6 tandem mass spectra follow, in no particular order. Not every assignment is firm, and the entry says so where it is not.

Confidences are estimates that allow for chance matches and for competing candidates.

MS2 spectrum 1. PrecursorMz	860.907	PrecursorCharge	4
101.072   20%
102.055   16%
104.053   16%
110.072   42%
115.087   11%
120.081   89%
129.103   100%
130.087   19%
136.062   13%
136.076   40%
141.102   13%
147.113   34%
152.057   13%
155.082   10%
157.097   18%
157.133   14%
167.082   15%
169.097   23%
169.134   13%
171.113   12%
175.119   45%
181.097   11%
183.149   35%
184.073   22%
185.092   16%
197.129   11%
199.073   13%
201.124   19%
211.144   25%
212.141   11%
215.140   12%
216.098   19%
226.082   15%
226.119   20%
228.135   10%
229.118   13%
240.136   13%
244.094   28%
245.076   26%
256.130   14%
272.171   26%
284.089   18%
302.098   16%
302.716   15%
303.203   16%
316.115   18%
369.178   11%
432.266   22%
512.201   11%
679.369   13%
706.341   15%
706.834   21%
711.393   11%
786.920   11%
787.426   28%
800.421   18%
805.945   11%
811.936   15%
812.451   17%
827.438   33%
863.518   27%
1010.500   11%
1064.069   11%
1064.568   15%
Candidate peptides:
#1 EGDLDEAINEESSTQLS[Phospho]AIHLEDQPPRPLR as its M+1 isotope (50%)
Annotated peaks: 175.119 (y1), 110.072 (imm H), 863.518 (y7), 432.266 (y7(2+)), 101.072 (imm Q), 284.089 (b3-18), 102.055 (a1), 302.098 (b3), 1064.568 (y19-98(2+) iso1), 679.369 (y11(2+)), 512.201 (b5-18), 805.945 (y14-98(2+)), 1064.069 (y19-98(2+))

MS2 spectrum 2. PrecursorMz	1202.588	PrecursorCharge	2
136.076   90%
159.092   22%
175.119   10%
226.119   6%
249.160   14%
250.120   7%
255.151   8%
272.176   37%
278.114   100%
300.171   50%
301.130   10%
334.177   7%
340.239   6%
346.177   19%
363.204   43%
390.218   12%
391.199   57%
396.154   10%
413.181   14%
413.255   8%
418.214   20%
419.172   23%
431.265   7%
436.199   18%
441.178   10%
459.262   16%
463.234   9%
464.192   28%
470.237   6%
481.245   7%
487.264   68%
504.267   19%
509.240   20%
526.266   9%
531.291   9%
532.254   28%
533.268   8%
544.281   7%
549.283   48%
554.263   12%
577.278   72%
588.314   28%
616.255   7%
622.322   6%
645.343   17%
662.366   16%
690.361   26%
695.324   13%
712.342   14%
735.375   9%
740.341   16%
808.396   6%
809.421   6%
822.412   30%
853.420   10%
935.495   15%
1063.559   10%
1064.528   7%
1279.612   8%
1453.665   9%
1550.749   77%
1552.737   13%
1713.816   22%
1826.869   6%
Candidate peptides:
#1 GGYIWIYPSSSEQLSFTPQSR as its M+1 isotope (99%)
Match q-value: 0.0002 | Taxon: Neurospora crassa
Annotated peaks: 278.114 (b3), 136.076 (imm Y), 1550.749 (y14), 577.278 (b5), 487.264 (y4), 391.199 (b4), 300.171 (internal-IW), 549.283 (a5), 363.204 (a4), 272.176 (internal-IW-28), 822.412 (y7), 588.314 (y5), 690.361 (b6), 159.092 (imm W), 1713.816 (y15), 346.177 (internal-FTP), 662.366 (a6), 935.495 (y8), 1063.559 (y9), 853.420 (b7), 175.119 (y1), 463.234 (internal-YIW), 735.375 (y6), 413.255 (internal-IWI), 250.120 (a3), 334.177 (internal-GYI), 616.255 (internal-PSSSEQ), 470.237 (y4-17), 226.119 (internal-PQ)

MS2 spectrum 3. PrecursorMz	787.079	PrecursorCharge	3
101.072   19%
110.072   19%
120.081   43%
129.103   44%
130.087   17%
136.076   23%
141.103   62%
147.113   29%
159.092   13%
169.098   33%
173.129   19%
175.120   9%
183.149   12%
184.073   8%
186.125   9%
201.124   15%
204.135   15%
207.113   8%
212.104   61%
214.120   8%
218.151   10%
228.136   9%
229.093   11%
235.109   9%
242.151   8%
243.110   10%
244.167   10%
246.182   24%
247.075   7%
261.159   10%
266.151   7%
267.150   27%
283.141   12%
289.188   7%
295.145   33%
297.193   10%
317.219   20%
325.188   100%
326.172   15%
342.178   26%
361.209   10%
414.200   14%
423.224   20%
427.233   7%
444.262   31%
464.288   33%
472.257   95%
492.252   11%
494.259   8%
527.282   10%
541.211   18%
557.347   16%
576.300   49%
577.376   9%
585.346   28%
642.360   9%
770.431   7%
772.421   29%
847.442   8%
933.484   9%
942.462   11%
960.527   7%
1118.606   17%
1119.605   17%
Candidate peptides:
#1 APPLDPANPTAGHSFLPVPSSSAK as its M+1 isotope (80%)
#2 APPLDPAN[Deamidated]PTAGHSFLPVPSSSAK (10%)
Taxon: Neurospora crassa
Annotated peaks, assuming the first: 141.103 (a2), 576.300 (y6), 129.103 (y1-18), 120.081 (imm F), 169.098 (b2), 147.113 (y1), 772.421 (y8), 423.224 (internal-PPLD), 110.072 (imm H), 1119.605 (y11), 130.087 (y1-17), 201.124 (y2-17), 326.172 (internal-PLD), 283.141 (internal-PAN), 218.151 (y2), 494.259 (b5), 266.151 (b3)

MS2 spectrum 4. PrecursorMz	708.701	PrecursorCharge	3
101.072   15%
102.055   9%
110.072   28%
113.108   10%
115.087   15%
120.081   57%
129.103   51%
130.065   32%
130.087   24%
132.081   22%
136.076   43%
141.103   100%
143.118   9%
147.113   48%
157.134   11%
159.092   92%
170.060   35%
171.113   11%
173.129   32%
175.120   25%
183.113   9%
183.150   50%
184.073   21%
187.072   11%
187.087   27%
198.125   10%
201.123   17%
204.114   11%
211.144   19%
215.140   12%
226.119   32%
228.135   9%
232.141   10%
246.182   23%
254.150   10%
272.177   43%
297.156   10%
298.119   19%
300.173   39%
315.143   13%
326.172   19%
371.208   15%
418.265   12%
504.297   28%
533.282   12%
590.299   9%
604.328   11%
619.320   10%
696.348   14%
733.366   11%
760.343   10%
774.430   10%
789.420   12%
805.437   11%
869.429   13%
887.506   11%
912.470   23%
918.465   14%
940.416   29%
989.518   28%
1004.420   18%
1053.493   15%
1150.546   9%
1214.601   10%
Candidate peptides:
#1 IWALYRPFANSAEGETAVK as its M+1 isotope (85%)
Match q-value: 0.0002 | Taxon: Neurospora crassa
Annotated peaks: 159.092 (imm W), 120.081 (imm F), 129.103 (y1-18), 147.113 (y1), 136.076 (imm Y), 272.177 (a2), 300.173 (b2), 504.297 (internal-ALYR), 130.087 (y1-17), 246.182 (y2), 912.470 (y17(2+)), 201.123 (y4-17(2+)), 371.208 (b3), 418.265 (y4), 604.328 (y6), 733.366 (y7), 102.055 (imm E)

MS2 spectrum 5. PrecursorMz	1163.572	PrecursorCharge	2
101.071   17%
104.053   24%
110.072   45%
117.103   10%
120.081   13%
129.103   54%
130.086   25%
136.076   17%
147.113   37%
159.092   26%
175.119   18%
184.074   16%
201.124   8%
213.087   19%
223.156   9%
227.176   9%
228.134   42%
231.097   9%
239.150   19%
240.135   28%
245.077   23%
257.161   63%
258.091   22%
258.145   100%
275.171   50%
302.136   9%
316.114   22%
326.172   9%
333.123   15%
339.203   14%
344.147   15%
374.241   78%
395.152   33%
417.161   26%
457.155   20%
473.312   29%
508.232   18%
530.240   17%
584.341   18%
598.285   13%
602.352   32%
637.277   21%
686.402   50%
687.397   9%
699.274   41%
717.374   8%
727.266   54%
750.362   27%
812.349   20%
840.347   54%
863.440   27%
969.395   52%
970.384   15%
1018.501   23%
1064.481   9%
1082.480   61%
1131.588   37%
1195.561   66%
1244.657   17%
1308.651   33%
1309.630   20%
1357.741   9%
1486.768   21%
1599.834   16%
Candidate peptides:
#1 MSNPC[Carbamidomethyl]HIELILTEADEVVQK (99%)
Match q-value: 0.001 | Taxon: Neurospora crassa | Peptide ends: one end was not made by the enzyme
Annotated peaks: 258.145 (y2-17), 374.241 (y3), 1195.561 (b10), 257.161 (y2-18), 1082.480 (b9), 840.347 (b7), 129.103 (y1-18), 727.266 (b6), 969.395 (b8), 275.171 (y2), 110.072 (imm H), 228.134 (internal-VQ), 699.274 (a6), 147.113 (y1), 1131.588 (y10), 1308.651 (b11), 395.152 (internal-PC[Carbamidomethyl]H), 602.352 (y5), 473.312 (y4), 750.362 (internal-PC[Carbamidomethyl]HIEL), 417.161 (internal-TEAD), 130.086 (y1-17), 104.053 (imm M), 1018.501 (y9), 245.077 (internal-DE), 316.114 (internal-EAD), 258.091 (internal-PC[Carbamidomethyl]), 637.277 (internal-PC[Carbamidomethyl]HIE), 213.087 (internal-TE-18), 584.341 (y5-18), 508.232 (internal-PC[Carbamidomethyl]HI), 1244.657 (y11), 101.071 (imm Q), 333.123 (b3), 344.147 (internal-DEV), 598.285 (b10(2+)), 1357.741 (y12), 1064.481 (b9-18), 302.136 (internal-TEA), 231.097 (internal-TE), 227.176 (internal-LI), 717.374 (y6)

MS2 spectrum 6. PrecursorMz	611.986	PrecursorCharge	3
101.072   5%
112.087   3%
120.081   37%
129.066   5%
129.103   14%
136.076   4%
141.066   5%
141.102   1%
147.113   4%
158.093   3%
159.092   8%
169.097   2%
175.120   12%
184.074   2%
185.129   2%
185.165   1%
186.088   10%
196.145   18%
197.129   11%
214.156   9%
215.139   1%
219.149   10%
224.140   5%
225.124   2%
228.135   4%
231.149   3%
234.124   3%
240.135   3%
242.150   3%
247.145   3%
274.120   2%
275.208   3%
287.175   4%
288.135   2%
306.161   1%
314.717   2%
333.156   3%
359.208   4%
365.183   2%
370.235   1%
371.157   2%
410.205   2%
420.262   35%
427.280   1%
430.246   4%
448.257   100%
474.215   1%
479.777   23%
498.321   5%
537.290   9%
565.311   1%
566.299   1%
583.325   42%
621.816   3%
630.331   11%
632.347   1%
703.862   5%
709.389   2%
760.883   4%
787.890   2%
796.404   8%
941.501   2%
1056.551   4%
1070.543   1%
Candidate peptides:
#1 QLANFWDSNELAIRR as its M+1 isotope (99%)
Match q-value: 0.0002 | Taxon: Neurospora crassa
Annotated peaks: 120.081 (imm F), 479.777 (y8(2+)), 175.120 (y1), 630.331 (y10(2+)), 537.290 (y9(2+)), 214.156 (a2), 796.404 (y13(2+)), 159.092 (imm W), 703.862 (y11(2+)), 224.140 (b2-18), 101.072 (a1), 498.321 (y4-17), 1056.551 (y9-17), 760.883 (y12(2+)), 158.093 (y1-17), 242.150 (b2), 621.816 (y10-17(2+)), 333.156 (internal-ANF), 112.087 (imm R-17), 314.717 (y5(2+)), 787.890 (y13-17(2+)), 410.205 (b4-17), 225.124 (b2-17), 427.280 (y3-17), 370.235 (y6-18(2+))

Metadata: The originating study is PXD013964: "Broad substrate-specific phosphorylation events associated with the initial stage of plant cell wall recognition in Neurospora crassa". Sample species: Neurospora crassa. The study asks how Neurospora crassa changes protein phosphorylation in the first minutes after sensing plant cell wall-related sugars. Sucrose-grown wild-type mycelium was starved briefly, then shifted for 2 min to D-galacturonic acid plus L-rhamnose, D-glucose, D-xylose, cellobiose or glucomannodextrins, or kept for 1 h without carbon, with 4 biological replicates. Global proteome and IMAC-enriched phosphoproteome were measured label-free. For digestion, trypsin was used. Spectrometer: Q Exactive.